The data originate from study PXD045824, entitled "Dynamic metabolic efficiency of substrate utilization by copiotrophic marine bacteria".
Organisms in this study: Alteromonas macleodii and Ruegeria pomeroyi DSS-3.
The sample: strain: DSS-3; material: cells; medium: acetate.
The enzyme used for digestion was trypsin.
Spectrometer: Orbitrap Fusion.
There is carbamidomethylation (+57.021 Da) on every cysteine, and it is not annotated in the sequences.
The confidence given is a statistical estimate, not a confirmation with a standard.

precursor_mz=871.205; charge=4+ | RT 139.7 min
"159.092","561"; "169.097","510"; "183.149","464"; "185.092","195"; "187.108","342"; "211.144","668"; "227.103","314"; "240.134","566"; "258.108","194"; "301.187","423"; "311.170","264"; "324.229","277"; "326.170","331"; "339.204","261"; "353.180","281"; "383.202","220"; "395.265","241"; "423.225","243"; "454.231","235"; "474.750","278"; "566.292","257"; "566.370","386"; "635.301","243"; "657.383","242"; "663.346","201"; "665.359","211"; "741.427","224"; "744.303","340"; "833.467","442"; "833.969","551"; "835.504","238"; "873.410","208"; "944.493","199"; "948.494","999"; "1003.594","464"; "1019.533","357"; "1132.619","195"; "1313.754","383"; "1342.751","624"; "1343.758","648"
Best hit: DVPAAVAATSPTWPENYNAAIPLIAPWVYQQK (60%); else none of these (40%)
Neutral mass: 3480.791 Da
Assigned peaks:
ion	m/z
y7	948.49
y11 13C	1343.76
y11	1342.75
int. PAA	240.13
Imm-W	159.09
y8	1019.53
a2	187.11
y7(2+)	474.75
int. IPL	324.23
int. VPAA	339.20
y4	566.29
int. AIPL	395.27
b5	454.23
y5	665.36
y9	1132.62